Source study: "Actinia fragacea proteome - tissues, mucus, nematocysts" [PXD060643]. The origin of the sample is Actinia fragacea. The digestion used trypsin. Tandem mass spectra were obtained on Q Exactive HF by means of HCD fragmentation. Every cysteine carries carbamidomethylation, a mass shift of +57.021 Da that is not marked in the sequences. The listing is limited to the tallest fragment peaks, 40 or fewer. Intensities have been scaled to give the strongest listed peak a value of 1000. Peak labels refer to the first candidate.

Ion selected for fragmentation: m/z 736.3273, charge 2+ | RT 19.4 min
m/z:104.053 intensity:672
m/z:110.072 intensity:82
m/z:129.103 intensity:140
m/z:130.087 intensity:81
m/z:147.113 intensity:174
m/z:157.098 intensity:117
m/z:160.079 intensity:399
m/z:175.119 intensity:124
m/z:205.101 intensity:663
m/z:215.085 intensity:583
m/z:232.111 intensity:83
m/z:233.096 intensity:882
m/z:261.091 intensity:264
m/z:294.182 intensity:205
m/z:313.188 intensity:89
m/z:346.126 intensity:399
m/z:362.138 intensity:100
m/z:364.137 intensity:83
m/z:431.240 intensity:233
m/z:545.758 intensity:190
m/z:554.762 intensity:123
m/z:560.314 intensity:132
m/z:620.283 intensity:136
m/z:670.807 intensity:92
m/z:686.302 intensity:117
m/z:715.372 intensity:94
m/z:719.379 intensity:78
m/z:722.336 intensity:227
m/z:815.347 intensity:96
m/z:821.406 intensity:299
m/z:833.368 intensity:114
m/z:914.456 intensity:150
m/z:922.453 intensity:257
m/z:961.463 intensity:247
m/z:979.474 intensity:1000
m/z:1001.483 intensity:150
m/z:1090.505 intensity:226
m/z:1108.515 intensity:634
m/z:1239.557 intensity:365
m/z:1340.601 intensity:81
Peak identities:
y1 147.113
y2 294.182
y3 431.240
y6 722.336
y7 821.406
y8 922.453
y9 979.474
y10 1108.515
y10^2 554.762
y11 1239.557
y11^2 620.283
y12 1340.601
y12^2 670.807
b2 233.096
b3 364.137
y1-H2O 129.103
y1-NH3 130.087
y9-H2O 961.463
y10-H2O 1090.505
y10-H2O^2 545.758
b2-H2O 215.085
b3-H2O 346.126
a2 205.101
internal-ME 261.091
internal-TME 362.138
Imm-M 104.053
Imm-H 110.072
ID: MTMEGTVN[-17.0265]GHHFK - 0.70